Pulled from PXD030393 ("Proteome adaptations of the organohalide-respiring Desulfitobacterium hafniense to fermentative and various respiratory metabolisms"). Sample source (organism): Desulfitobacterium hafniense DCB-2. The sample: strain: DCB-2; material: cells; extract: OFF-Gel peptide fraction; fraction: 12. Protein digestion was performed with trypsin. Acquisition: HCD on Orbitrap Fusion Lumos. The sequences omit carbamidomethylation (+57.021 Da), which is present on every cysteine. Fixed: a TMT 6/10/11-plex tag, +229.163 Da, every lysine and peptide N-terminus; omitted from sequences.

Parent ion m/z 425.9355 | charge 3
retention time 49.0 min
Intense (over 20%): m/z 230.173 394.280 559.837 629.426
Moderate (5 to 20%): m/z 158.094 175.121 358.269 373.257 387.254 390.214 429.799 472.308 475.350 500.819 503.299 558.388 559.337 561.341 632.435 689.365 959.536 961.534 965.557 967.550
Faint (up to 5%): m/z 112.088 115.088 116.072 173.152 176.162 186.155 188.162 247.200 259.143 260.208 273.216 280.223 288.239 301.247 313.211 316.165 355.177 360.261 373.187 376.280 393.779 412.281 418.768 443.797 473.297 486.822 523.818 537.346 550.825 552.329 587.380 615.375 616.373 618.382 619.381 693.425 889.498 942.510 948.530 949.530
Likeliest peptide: KGEIGGTR, probability 99%
Modified residues: only the fixed ones | Precursor error: +10.5 ppm | Bond coverage: 6 of 7 | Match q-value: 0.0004 | Source protein: SMC domain protein (Dhaf_0103, B8FY67) | Species: Desulfitobacterium hafniense | Measured neutral mass: 1274.785 Da | Order not shown by the fragments: G2-E3
Fragment assignments:
imm R-17 112.088
y1-17 158.094
y1 175.121
cleaved tag 230.173
y2-17 259.143
y3-17 316.165
y4-17 373.187
b3^2+ 387.254
y4 390.214
b4^2+ 443.797
b5^2+ 472.308
b6^2+ 500.819
y5 503.299
y7 689.365